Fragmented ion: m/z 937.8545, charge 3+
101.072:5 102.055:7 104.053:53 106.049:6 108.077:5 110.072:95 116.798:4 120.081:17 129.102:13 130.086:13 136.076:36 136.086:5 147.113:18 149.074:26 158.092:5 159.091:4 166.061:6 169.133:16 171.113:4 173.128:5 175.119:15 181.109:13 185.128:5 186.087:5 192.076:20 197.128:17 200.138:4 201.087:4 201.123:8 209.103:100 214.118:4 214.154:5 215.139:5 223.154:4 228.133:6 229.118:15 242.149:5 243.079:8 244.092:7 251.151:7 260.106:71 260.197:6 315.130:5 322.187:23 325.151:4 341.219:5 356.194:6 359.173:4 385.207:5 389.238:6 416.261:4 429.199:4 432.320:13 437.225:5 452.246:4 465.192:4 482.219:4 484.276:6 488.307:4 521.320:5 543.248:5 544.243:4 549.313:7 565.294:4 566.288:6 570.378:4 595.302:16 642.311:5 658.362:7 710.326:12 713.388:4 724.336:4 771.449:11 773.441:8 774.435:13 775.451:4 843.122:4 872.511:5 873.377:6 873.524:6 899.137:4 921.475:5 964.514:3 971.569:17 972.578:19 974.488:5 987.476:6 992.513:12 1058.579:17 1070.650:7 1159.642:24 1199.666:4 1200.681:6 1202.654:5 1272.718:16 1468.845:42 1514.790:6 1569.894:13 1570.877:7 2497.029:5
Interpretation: AHINIQDSIHLTPVLTSSILNQIAGR
Match confidence: 99%
Other candidates: -
Modified residues: none
Chemical formula: C123H207N37O38
Theoretical neutral mass: 2810.5403 Da
Taxon: Mus musculus
Stretches of unproven order: A1-H2, N4-I5, Q6-I9, P13-V14, T16-S17, N21-Q22, I23-G25
Peak annotations: 209.10 = b2, 110.07 = H immonium, 1468.85 = y14, 1159.64 = y11, 322.19 = b3, 972.58 = y9 M+1, 971.57 = y9, 1272.72 = y12, 175.12 = y1, 1569.89 = y15, 181.11 = a2, 992.51 = b9, 771.45 = y7, 658.36 = y6, 549.31 = b5, 356.19 = internal NIQ, 158.09 = y1-NH3, 242.15 = internal IAG, 341.22 = internal INI, 521.32 = a5, 101.07 = Q immonium, 565.29 = b10²⁺, 416.26 = y4, 964.51 = b18²⁺
Looks chimeric with: MQVNAEEVVVGDLVEIK (2+), giving 147.11 = y1, 260.11 = b2, 260.20 = y2, 359.17 = b3, 389.24 = y3, 488.31 = y4, 773.44 = y7, 872.51 = y8, 1070.65 = y10

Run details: Species of origin: Mus musculus. Experimental condition: strain: C57BL/6J; material: hippocampus; time: 7 days after status epilepticus induction. Proteins were digested with trypsin. Acquisition was done on Q Exactive.